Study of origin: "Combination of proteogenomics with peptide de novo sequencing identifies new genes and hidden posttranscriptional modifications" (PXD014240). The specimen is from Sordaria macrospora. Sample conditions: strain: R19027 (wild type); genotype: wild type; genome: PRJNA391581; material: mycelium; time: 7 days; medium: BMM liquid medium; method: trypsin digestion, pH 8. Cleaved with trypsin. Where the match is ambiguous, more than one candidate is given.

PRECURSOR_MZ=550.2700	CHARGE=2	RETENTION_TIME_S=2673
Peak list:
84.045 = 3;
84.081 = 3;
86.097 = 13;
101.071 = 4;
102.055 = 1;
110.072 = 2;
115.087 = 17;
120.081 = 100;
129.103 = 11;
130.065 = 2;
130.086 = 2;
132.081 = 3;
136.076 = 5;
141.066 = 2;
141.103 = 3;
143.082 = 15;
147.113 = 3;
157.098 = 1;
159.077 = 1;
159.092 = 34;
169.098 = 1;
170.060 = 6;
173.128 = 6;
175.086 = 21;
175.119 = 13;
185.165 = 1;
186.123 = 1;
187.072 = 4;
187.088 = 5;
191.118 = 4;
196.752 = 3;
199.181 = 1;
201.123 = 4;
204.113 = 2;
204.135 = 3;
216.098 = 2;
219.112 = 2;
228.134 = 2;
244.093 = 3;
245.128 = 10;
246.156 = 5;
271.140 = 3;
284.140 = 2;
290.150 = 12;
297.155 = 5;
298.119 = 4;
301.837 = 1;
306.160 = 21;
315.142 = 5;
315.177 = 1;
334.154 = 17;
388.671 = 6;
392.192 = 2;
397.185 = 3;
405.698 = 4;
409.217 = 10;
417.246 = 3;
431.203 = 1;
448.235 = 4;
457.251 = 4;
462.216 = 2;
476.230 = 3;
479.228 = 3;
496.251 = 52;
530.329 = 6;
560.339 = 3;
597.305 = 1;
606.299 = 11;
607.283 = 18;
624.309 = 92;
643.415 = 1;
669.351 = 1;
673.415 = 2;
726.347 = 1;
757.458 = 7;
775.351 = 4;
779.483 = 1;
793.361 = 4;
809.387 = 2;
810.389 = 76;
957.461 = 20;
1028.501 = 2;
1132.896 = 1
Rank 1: AAFWQSYAR (confidence 0.99)
Mods: none
Precursor mass error: +0.7 ppm
Intensity explained: 75%
Order taken from the database: none
Marked peaks: y1 at 175.119 | y2 at 246.156 | y3 at 409.217 | y4 at 496.251 | y5 at 624.309 | y6 at 810.389 | y6++ at 405.698 | y7 at 957.461 | y7++ at 479.228 | y8 at 1028.501 | b2 at 143.082 | b3 at 290.150 | b4 at 476.230 | y3-NH3 at 392.192 | y5-H2O at 606.299 | y5-NH3 at 607.283 | y6-NH3 at 793.361 | y6-NH3++ at 397.185 | a2 at 115.087 | a4 at 448.235 | internal-AF-CO at 191.118 | internal-QS at 216.098 | internal-AF at 219.112 | internal-FW-CO at 306.160 | internal-FW at 334.154 | internal-FWQ at 462.216 | immonium Q-NH3 at 84.045 | immonium Q at 101.071 | immonium F at 120.081 | immonium Y at 136.076 | immonium W at 159.092
Likely interfering peptide: ADGVNILNVGK (2+, m/z 550.31): y1 at 147.113 | b2 at 187.072 | y2 at 204.135 | b3 at 244.093 | y4 at 417.246 | y5 at 530.329 | y6 at 643.415 | y7 at 757.458